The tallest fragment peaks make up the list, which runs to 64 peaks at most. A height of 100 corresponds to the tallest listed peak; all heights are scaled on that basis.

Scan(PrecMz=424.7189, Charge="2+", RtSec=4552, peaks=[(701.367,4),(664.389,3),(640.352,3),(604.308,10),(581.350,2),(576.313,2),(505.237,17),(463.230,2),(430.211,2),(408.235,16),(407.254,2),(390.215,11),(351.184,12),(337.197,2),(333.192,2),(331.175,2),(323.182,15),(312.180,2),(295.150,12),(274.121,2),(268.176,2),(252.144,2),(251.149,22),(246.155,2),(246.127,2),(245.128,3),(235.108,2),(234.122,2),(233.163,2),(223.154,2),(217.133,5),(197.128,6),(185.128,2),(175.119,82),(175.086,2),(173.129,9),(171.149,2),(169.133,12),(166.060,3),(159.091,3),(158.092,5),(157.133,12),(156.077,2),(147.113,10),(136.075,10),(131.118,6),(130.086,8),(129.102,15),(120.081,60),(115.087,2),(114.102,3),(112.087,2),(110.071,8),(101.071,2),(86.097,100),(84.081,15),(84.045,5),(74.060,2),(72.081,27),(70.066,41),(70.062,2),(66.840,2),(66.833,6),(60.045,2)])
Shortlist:
* FPVN[+0.9840]GWK (highly likely, 95%)
Matched intensity: 38%; Cleavages seen: 6 of 6; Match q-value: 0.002; Observed mass: 847.423 Da; Residues the ladder does not order: none
Interpreted peaks: imm. P = 70.066, imm. V = 72.081, imm. K-17 = 84.081, imm. F = 120.081, y1-18 = 129.102, y1-17 = 130.086, y1 = 147.113, imm. W = 159.091, a2 = 217.133, b2 = 245.128, y2 = 333.192, y6^2 = 351.184, y3 = 390.215, y4 = 505.237, y5 = 604.308, y6 = 701.367

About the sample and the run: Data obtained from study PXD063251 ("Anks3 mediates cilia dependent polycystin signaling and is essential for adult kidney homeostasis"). Taxonomy: Mus musculus. Protease for the digest: trypsin. These spectra were measured on Q Exactive Plus.